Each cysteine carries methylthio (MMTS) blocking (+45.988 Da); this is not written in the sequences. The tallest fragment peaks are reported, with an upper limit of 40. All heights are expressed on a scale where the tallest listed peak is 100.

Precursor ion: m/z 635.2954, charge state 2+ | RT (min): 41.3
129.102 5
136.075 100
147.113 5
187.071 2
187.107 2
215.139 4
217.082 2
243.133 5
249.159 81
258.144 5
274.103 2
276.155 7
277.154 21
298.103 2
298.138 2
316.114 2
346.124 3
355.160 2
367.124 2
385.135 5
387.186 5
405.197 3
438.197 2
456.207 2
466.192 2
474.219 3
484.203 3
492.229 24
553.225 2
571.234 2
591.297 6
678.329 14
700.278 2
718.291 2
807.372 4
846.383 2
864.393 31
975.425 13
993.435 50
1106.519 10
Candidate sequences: {"YLEGESVSEEK": "very high"}
Molecular formula: C54H84N12O23; Precursor mass error: -0.8 ppm; Bonds covered: 10 of 10; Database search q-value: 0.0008; Organism: Marchantia polymorpha; Measured neutral mass: 1268.576 Da; Specificity: one end was not made by the enzyme
Fragment ions: 147.113 y1; 276.155 y2; 405.197 y3; 492.229 y4; 591.297 y5; 678.329 y6; 807.372 y7; 864.393 y8; 993.435 y9; 1106.519 y10; 277.154 b2; 129.102 y1-18; 258.144 y2-18; 387.186 y3-18; 474.219 y4-18; 846.383 y8-18; 975.425 y9-18; 249.159 a2; 187.071 internal EG; 187.107 internal SV; 215.139 internal LE-28; 217.082 internal ES; 243.133 internal LE; 274.103 internal GES; 298.103 internal EGE-18; 316.114 internal EGE; 346.124 internal SEE; 136.075 immonium Y

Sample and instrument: The sample is from Marchantia polymorpha. Proteins were cut into peptides with trypsin. Measured on Orbitrap Exploris 480 (HCD).